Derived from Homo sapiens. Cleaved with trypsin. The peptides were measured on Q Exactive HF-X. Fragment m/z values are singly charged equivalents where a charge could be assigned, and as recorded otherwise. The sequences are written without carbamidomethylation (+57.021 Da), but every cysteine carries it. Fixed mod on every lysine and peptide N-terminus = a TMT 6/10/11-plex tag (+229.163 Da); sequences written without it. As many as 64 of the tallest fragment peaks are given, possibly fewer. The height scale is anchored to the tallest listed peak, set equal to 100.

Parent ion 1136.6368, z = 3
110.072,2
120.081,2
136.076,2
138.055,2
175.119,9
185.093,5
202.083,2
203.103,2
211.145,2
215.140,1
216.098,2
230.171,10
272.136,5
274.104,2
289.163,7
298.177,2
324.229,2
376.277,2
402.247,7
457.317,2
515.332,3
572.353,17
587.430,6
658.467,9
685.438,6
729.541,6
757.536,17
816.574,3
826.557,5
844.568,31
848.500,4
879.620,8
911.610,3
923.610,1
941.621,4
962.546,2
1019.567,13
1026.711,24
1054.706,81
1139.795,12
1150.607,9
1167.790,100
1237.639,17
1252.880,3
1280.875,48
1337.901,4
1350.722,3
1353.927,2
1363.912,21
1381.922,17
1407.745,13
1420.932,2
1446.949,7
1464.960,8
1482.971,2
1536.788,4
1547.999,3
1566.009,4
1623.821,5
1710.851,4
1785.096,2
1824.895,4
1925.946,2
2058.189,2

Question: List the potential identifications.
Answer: KAVSPLLLTTTNSSEGLSMGNYIGLINR (prob. 0.99)

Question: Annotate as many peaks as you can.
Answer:
136.076 immonium Y
175.119 y1
185.093 int. SP
202.083 int. NS
203.103 int. TT
211.145 int. PL
215.140 int. LT
216.098 int. TN
230.171 intact tag
272.136 y2-NH3
274.104 int. SEG
289.163 y2
298.177 int. SPL
324.229 int. PLL
402.247 y3
515.332 y4
572.353 y5
587.430 b1
658.467 b2
685.438 y6
729.541 a3
757.536 b3
816.574 a4
826.557 b4-H2O
844.568 b4
848.500 y7
923.610 b5-H2O
941.621 b5
962.546 y8
1019.567 y9
1026.711 a6
1054.706 b6
1139.795 a7
1150.607 y10
1167.790 b7
1237.639 y11
1252.880 a8
1280.875 b8
1350.722 y12
1353.927 a9
1363.912 b9-H2O
1381.922 b9
1407.745 y13
1464.960 b10-H2O
1482.971 b10
1536.788 y14
1566.009 b11-H2O
1623.821 y15
1710.851 y16
1785.096 b13
1824.895 y17
1925.946 y18
2058.189 b16

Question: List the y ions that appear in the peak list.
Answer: y1, y2, y3, y4, y5, y6, y7, y8, y9, y10, y11, y12, y13, y14, y15, y16, y17 and y18.